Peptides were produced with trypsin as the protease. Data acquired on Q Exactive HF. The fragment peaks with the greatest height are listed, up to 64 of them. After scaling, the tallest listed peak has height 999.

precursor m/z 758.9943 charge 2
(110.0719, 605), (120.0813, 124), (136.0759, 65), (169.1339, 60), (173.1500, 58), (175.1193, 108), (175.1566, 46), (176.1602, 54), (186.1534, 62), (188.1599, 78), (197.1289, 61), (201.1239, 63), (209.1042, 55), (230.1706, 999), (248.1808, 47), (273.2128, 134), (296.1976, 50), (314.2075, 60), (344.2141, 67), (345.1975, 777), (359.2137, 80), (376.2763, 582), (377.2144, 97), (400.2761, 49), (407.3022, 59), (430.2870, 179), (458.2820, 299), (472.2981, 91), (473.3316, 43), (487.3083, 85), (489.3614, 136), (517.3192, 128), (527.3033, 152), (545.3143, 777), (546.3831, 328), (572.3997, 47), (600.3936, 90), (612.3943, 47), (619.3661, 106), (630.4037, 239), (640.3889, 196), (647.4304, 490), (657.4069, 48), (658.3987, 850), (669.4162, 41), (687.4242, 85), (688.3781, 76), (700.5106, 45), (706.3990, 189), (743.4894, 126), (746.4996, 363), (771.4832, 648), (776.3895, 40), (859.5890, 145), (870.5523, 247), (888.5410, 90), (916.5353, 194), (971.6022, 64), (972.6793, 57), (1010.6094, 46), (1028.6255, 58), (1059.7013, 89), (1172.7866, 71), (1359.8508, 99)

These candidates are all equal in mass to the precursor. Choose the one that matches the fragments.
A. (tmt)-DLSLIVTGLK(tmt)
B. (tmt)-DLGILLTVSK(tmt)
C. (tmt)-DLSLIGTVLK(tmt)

Option A. Matched b and y ions: 16 for A, 5 for B and 14 for C.

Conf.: confident, 99%
Peak assignments: {"int LS": 201.1239, "tag ion": 230.1706, "int LSL-H2O": 296.1976, "int LSL": 314.2075, "b1": 345.1975, "y1": 376.2763, "b2": 458.2820, "y2": 489.3614, "a3": 517.3192, "b3-H2O": 527.3033, "b3": 545.3143, "y3": 546.3831, "y4-NH3": 630.4037, "b4-H2O": 640.3889, "y4": 647.4304, "b4": 658.3987, "a5": 743.4894, "y5": 746.4996, "b5": 771.4832, "y6": 859.5890, "b6": 870.5523, "b7": 971.6022, "b8-H2O": 1010.6094, "b8": 1028.6255, "y8": 1059.7013, "y9": 1172.7866}